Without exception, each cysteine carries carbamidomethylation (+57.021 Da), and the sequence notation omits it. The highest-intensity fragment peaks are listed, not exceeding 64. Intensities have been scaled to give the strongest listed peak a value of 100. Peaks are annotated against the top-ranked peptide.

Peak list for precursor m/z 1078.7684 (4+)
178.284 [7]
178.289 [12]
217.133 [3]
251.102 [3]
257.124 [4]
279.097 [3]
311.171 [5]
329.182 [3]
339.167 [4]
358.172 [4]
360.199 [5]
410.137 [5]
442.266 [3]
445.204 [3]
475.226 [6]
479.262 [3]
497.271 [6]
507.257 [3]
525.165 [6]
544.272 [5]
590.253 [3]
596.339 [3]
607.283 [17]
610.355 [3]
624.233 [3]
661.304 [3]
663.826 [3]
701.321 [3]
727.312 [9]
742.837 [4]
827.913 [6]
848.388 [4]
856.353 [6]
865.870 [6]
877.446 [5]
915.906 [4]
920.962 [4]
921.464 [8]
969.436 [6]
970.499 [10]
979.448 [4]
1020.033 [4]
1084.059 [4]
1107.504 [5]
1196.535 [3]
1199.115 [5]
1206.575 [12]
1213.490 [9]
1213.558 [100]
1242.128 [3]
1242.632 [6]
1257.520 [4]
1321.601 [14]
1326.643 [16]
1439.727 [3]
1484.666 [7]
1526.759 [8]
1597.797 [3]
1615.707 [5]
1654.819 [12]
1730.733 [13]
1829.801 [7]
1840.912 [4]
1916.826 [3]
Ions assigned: 251.102 internal-DY-CO, 257.124 internal-QQ, 279.097 internal-DY, 329.182 internal-GASL, 358.172 internal-TQQ, 360.199 y3, 410.137 internal-DYM, 445.204 internal-STQQ, 475.226 y4, 525.165 internal-DYMD, 590.253 y5, 607.283 y10 2+, 661.304 b12 2+, 663.826 y11 2+, 727.312 y6, 742.837 b13 2+, 827.913 y15 2+, 856.353 y7, 865.870 b15 2+, 877.446 y16 2+, 920.962 y17 2+, 921.464 y17 2+ isotope, 969.436 y8, 970.499 y18 2+, 979.448 b9, 1020.033 y19 2+, 1084.059 y20 2+, 1107.504 b10, 1196.535 y10-NH3, 1206.575 b11, 1213.558 y10, 1242.128 y23 2+, 1242.632 y23 2+ isotope, 1321.601 b12, 1326.643 y11, 1439.727 y12, 1484.666 b13, 1526.759 y13, 1597.797 y14, 1615.707 b14, 1654.819 y15, 1730.733 b15, 1829.801 b16, 1840.912 y17, 1916.826 b17
Assignment: GESSLFSRDQVDYMDVSTQQVVSVGASLIPFLEHDDANR
ID confidence: very strong, 99%
Mods: none
Chemical formula: C185H287N51O66S
Calculated monoisotopic mass: 4311.0390 Da
Mass error: +1.3 ppm
Bonds covered: 26 of 38
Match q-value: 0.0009
Protein match: DNA-directed RNA polymerase subunit beta (rpoB, P0A8V4)
Location: 640-678
Measured neutral mass: 4311.044 Da
Order taken from the database: G1-D9, T18-Q19, P30-F31, A37-R39

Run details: The biological source of the sample is Escherichia coli. The study develops and validates false-discovery-rate estimation for protein-protein interactions identified by crosslinking mass spectrometry in E. coli. In this dataset, complexes affinity-purified from E. coli K12 strains with endogenously SPA-tagged RpoB, NusG or YacL were crosslinked with the photoactivatable crosslinker sulfo-SDA. Crosslinked peptides were separated by size exclusion and acquired per fraction in duplicate injections to map the binding site of YacL on RNA polymerase. Cleavage enzyme: trypsin. Data were collected on Orbitrap Fusion Lumos.